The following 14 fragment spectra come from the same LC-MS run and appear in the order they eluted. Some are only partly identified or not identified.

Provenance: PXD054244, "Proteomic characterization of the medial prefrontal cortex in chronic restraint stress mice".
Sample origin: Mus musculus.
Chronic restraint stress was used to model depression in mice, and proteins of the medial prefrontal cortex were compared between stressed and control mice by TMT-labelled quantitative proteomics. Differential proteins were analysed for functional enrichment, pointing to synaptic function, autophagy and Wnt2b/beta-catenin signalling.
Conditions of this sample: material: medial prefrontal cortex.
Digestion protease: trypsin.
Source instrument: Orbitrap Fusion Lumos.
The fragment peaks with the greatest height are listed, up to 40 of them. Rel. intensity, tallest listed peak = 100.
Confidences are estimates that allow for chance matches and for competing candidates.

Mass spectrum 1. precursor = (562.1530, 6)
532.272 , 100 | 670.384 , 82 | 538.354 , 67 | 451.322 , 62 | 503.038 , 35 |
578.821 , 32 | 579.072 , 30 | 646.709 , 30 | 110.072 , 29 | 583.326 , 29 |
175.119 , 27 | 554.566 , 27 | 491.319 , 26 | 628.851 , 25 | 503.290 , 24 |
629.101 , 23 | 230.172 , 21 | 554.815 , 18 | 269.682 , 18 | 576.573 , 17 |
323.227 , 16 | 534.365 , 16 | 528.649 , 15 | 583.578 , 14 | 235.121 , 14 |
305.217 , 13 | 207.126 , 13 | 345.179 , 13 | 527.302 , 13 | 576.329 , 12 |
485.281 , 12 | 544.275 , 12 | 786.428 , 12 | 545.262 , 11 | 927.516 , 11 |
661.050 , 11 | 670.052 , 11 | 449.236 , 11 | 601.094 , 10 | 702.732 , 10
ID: no reliable match

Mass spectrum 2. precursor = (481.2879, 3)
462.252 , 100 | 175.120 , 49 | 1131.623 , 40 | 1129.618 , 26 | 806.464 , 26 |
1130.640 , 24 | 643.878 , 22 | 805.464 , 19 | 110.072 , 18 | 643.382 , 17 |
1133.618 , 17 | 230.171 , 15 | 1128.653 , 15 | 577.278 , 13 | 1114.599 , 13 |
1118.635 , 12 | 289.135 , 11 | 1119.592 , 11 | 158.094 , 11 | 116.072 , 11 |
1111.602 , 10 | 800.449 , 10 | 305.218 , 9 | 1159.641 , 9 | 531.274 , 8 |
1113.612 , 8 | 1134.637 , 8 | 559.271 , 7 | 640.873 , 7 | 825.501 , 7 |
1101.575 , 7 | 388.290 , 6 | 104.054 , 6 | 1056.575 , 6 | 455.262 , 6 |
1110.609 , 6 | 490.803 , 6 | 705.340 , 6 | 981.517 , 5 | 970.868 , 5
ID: (tmtpro)-K(tmtpro)GADGVMR
Match confidence: 0.85
Competing matches: anything else (0.15)
Molecular formula: C49[13C]14H110N14[15N]4O17S
Peak annotations: 175.120 -> y1, 462.252 -> y4, 577.278 -> y5, 705.340 -> y7, 490.803 -> b4++, 158.094 -> y1-NH3, 289.135 -> y2-NH3, 559.271 -> y5-H2O, 104.054 -> immonium M, 305.218 -> intact tag

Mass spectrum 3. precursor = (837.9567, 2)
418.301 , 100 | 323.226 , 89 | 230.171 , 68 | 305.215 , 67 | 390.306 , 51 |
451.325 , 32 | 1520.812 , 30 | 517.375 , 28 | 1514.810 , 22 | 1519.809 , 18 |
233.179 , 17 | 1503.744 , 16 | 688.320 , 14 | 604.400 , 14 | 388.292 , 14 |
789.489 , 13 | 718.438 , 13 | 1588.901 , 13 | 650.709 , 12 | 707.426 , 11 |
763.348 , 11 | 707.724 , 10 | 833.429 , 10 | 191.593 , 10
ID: (tmtpro)-LVSC(cam)GC(cam)GWK(tmtpro)
Match confidence: 0.55
Competing matches: anything else (0.45)
Peak annotations: 451.325 -> y1, 418.301 -> b1, 517.375 -> b2, 604.400 -> b3, 390.306 -> a1, 305.215 -> intact tag

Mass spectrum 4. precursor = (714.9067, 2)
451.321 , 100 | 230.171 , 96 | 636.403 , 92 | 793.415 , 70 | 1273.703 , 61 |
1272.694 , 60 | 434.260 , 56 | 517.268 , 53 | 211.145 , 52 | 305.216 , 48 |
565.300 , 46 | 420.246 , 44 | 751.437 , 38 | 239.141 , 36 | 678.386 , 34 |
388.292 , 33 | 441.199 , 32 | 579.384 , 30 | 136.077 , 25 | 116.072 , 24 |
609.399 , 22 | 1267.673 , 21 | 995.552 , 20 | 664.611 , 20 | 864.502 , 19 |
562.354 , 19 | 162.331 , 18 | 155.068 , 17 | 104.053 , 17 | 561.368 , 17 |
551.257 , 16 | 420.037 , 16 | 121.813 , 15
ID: no confident match

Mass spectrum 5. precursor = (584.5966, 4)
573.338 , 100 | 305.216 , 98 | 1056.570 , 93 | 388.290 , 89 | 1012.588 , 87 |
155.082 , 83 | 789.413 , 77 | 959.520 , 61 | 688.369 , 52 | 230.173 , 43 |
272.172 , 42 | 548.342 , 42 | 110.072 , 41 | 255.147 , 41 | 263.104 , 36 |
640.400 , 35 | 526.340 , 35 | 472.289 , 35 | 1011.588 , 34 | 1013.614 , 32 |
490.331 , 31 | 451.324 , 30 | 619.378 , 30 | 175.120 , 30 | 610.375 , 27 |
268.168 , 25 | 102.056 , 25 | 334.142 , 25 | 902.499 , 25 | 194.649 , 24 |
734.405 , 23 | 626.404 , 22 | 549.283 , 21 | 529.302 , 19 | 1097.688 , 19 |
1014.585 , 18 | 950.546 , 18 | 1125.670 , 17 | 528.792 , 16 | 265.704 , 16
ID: no reliable match

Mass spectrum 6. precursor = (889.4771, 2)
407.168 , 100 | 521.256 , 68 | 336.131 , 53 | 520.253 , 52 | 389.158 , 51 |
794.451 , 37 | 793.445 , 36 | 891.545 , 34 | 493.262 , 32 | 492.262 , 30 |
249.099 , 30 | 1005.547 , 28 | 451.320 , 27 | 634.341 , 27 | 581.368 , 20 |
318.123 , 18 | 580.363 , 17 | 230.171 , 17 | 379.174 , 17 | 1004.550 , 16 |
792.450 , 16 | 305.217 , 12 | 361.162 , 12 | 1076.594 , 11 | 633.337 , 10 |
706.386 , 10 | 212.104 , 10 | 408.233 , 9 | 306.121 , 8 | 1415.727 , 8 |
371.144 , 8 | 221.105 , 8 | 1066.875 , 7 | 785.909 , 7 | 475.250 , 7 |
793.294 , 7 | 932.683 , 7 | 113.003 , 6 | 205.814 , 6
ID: unknown

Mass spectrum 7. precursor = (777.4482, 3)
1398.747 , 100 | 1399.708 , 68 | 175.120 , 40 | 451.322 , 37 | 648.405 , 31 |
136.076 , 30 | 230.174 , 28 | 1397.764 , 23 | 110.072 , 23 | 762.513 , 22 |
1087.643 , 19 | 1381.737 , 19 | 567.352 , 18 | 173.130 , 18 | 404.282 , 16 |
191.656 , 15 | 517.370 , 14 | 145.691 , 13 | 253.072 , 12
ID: no confident match

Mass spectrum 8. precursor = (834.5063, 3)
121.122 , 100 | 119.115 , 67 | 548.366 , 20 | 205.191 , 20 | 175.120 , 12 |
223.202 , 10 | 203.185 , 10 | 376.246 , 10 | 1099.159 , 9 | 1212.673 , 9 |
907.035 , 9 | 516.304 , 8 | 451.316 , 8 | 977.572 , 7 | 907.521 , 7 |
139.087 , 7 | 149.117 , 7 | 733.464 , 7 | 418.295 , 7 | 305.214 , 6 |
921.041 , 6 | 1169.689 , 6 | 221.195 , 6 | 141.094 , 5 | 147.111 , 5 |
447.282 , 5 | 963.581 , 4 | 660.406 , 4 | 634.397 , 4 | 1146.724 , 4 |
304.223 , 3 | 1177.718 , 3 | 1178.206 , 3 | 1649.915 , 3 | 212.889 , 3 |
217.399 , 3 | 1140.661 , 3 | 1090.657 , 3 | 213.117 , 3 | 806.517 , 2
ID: no reliable match

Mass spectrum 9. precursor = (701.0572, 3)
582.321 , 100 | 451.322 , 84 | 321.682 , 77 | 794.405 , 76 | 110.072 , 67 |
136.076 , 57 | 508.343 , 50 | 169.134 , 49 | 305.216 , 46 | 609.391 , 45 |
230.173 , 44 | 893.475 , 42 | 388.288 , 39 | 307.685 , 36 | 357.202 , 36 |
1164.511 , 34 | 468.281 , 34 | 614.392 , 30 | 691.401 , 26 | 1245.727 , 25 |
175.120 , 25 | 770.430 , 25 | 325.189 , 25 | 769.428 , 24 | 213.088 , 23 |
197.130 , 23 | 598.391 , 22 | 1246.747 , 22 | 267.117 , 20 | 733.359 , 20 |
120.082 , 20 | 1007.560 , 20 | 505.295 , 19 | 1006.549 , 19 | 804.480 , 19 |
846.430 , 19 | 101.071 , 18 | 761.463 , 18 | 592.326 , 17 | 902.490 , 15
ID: no confident match

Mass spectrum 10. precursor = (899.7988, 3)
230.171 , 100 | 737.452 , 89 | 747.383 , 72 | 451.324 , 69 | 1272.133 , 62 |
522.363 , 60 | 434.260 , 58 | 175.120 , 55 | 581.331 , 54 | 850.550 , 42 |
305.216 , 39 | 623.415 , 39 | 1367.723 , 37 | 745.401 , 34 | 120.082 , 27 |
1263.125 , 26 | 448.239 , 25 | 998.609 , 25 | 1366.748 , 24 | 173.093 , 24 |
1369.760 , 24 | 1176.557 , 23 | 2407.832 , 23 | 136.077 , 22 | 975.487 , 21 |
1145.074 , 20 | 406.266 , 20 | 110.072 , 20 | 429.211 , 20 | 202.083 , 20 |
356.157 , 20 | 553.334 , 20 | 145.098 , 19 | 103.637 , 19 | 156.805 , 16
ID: (tmtpro)-EFYTESDVNK(tmtpro)EGLEC(cam)LR
Match confidence: 0.90
Molecular formula: C105[13C]14H187N25[15N]4O39S
Peak annotations: 175.120 -> y1, 448.239 -> y3, 747.383 -> y6, 434.260 -> b1, 581.331 -> b2, 1176.557 -> b7, 406.266 -> a1, 553.334 -> a2, 120.082 -> immonium F, 136.077 -> immonium Y, 305.216 -> intact tag

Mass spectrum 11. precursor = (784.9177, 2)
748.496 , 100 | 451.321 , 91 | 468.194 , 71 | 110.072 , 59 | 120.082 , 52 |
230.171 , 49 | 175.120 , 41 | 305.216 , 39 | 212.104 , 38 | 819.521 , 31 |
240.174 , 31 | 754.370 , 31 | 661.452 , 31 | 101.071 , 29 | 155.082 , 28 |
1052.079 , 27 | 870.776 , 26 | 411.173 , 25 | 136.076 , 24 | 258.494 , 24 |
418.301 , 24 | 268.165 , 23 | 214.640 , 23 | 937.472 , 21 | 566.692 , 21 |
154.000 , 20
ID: unidentified

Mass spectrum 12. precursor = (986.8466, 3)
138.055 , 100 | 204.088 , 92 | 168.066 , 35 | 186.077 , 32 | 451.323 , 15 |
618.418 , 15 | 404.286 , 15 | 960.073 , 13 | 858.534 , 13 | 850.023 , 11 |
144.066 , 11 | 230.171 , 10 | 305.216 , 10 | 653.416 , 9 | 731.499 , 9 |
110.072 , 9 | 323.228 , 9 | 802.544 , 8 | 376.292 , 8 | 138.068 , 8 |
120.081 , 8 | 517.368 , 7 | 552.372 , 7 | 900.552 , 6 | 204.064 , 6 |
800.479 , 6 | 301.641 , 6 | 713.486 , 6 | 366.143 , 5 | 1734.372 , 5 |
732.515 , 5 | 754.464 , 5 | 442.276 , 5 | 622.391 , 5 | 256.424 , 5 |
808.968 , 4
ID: not identified

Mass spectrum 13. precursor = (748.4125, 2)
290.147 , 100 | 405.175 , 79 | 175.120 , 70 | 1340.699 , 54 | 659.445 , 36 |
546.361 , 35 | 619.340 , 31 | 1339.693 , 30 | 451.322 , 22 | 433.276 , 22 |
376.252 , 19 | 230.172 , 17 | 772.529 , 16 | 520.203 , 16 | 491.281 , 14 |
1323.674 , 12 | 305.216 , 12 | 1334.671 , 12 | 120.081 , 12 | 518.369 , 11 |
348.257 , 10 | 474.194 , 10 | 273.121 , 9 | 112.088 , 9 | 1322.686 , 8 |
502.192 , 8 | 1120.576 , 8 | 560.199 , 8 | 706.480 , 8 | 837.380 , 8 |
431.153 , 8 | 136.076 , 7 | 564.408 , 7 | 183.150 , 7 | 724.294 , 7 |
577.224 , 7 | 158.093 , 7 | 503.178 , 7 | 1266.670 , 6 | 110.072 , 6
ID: (tmtpro)-QLM(ox)ETAVLDR
Match confidence: 0.60
Competing matches: anything else (0.40)
Peak annotations: 175.120 -> y1, 290.147 -> y2, 433.276 -> b1, 546.361 -> b2, 158.093 -> y1-NH3, 273.121 -> y2-NH3, 518.369 -> a2, 112.088 -> immonium R-NH3, 305.216 -> intact tag

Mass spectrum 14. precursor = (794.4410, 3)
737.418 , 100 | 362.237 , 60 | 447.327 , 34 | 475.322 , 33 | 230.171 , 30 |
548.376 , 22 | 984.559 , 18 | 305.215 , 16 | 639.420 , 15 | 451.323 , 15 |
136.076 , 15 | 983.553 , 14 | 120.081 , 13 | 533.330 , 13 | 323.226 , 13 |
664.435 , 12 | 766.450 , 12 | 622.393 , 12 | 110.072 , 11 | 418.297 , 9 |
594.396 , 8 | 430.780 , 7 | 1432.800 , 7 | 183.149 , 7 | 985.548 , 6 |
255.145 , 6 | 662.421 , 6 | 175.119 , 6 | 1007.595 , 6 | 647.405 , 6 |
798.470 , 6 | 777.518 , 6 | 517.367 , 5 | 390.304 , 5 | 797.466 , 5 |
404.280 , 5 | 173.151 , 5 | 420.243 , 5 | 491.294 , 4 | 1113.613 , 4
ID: no confident match